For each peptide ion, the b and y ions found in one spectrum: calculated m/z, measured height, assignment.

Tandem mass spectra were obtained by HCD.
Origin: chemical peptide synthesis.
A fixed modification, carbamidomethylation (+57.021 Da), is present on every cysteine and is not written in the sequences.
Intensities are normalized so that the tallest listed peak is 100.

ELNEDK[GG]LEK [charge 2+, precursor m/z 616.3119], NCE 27
- 147.113:38 (y1)
- 243.134:19 (b2)
- 276.155:21 (y2)
- 357.177:8 (b3)
- 389.239:18 (y3)
- 438.227:3 (y6^2)
- 486.219:3 (b4)
- 495.249:42 (y7^2)
- 551.791:14 (y8^2)
- 601.246:4 (b5)
- 631.377:20 (y4)
- 746.404:50 (y5)
- 843.384:7 (b6)
- 875.447:41 (y6)
- 956.468:4 (b7)
- 989.490:100 (y7)
- 1085.511:12 (b8)
- 1102.574:2 (y8)

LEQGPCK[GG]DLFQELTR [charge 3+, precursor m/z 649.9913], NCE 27
- 175.119:17 (y1)
- 243.134:58 (b2)
- 276.167:17 (y2)
- 323.680:5 (y5^2)
- 371.193:21 (b3)
- 389.251:21 (y3)
- 397.214:16 (y6^2)
- 428.214:9 (b4)
- 518.293:56 (y4)
- 521.735:10 (b8^2)
- 578.277:4 (b9^2)
- 632.338:15 (y9^2)
- 646.352:100 (y5)
- 651.811:4 (b10^2)
- 685.297:6 (b6)
- 712.354:8 (y10^2)
- 760.880:71 (y11^2)
- 789.391:100 (y12^2)
- 793.420:86 (y6)
- 836.904:4 (b13^2)
- 853.420:35 (y13^2)
- 906.504:22 (y7)
- 917.941:17 (y14^2)
- 1021.531:26 (y8)
- 1042.462:8 (b8)
- 1155.546:6 (b9)
- 1263.669:6 (y9)
- 1302.615:6 (b10)
- 1423.700:4 (y10)

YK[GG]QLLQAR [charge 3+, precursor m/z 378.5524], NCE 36
- 136.074:53 (immonium Y)
- 175.119:53 (y1)
- 246.156:32 (y2)
- 374.215:100 (y3)
- 406.208:12 (b2)
- 487.299:49 (y4)
- 534.267:26 (b3)
- 600.383:15 (y5)
- 647.351:7 (b4)
- 728.441:10 (y6)

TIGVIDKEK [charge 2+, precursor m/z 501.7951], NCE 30
- 147.113:3 (y1)
- 215.139:21 (b2)
- 272.160:9 (b3)
- 276.155:1 (y2)
- 371.229:2 (b4)
- 394.729:7 (y7^2)
- 404.250:7 (y3)
- 451.271:6 (y8^2)
- 519.277:7 (y4)
- 632.361:18 (y5)
- 731.430:5 (y6)
- 788.451:100 (y7)
- 856.477:1 (b8)
- 901.535:2 (y8)

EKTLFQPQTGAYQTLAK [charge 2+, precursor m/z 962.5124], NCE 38
- 147.113:27 (y1)
- 218.150:34 (y2)
- 258.145:69 (b2)
- 331.234:18 (y3)
- 359.193:52 (b3)
- 432.282:32 (y4)
- 472.277:17 (b4)
- 560.340:21 (y5)
- 619.345:4 (b5)
- 723.404:30 (y6)
- 747.404:12 (b6)
- 794.441:8 (y7)
- 851.462:27 (y8)
- 952.510:28 (y9)
- 1073.563:3 (b9)
- 1080.568:7 (y10)
- 1177.621:100 (y11)
- 1201.621:4 (b11)
- 1305.680:3 (y12)
- 1452.748:3 (y13)

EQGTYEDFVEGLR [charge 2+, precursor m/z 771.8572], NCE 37
- 175.119:52 (y1)
- 258.108:20 (b2)
- 288.203:6 (y2)
- 315.130:6 (b3)
- 345.224:82 (y3)
- 416.178:2 (b4)
- 474.267:42 (y4)
- 573.336:34 (y5)
- 720.404:100 (y6)
- 835.431:71 (y7)
- 964.473:74 (y8)
- 1127.537:55 (y9)
- 1228.584:13 (y10)
- 1285.606:50 (y11)

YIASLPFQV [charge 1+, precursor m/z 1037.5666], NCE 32
- 246.145:43 (y2)
- 277.155:27 (b2)
- 348.192:12 (b3)
- 393.213:12 (y3)
- 435.224:17 (b4)
- 490.266:100 (y4)
- 548.308:3 (b5)
- 603.350:9 (y5)

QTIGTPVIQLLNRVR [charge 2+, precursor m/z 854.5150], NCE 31
- 175.119:100 (y1)
- 230.114:48 (b2)
- 274.187:17 (y2)
- 343.198:16 (b3)
- 400.219:11 (b4)
- 430.288:7 (y3)
- 501.267:14 (b5)
- 544.331:9 (y4)
- 604.385:66 (y10^2)
- 654.909:17 (y11^2)
- 657.415:8 (y5)
- 683.420:26 (y12^2)
- 739.962:37 (y13^2)
- 770.500:7 (y6)
- 790.486:20 (y14^2)
- 898.558:19 (y7)
- 1011.642:13 (y8)
- 1110.711:6 (y9)
- 1207.763:69 (y10)
- 1308.811:6 (y11)
- 1365.833:26 (y12)
- 1478.917:7 (y13)
- 1533.911:23 (b14)

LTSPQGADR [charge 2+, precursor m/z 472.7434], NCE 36
- 175.119:41 (y1)
- 215.139:15 (b2)
- 273.635:1 (y5^2)
- 290.146:5 (y2)
- 322.162:77 (y6^2)
- 361.183:6 (y3)
- 365.678:5 (y7^2)
- 418.204:75 (y4)
- 546.263:42 (y5)
- 643.316:100 (y6)
- 730.348:86 (y7)
- 831.396:37 (y8)

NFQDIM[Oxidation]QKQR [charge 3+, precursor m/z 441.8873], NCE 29
- 175.119:41 (y1)
- 216.140:2 (y3^2)
- 262.119:20 (b2)
- 303.178:50 (y2)
- 353.687:48 (y5^2)
- 390.177:7 (b3)
- 410.229:66 (y6^2)
- 431.272:27 (y3)
- 467.742:100 (y7^2)
- 531.772:52 (y8^2)
- 559.331:38 (y4)
- 605.306:16 (y9^2)
- 706.366:29 (y5)
- 819.451:16 (y6)
- 934.477:12 (y7)

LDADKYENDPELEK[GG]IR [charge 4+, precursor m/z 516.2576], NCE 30
- 175.119:16 (y1)
- 229.118:38 (b2)
- 265.674:6 (y3^2)
- 288.203:26 (y2)
- 300.155:5 (b3)
- 330.195:3 (y4^2)
- 386.737:15 (y5^2)
- 499.785:83 (y7^2)
- 530.341:52 (y3)
- 532.730:22 (b9^2)
- 557.299:6 (y8^2)
- 581.257:4 (b10^2)
- 611.971:6 (y14^3)
- 645.778:4 (b11^2)
- 650.313:12 (y15^3)
- 659.383:100 (y4)
- 772.468:70 (y5)
- 824.420:3 (y12^2)
- 835.383:4 (b7)
- 901.510:21 (y6)
- 998.563:15 (y7)
- 1064.453:21 (b9)
- 1113.590:4 (y8)
- 1290.548:6 (b11)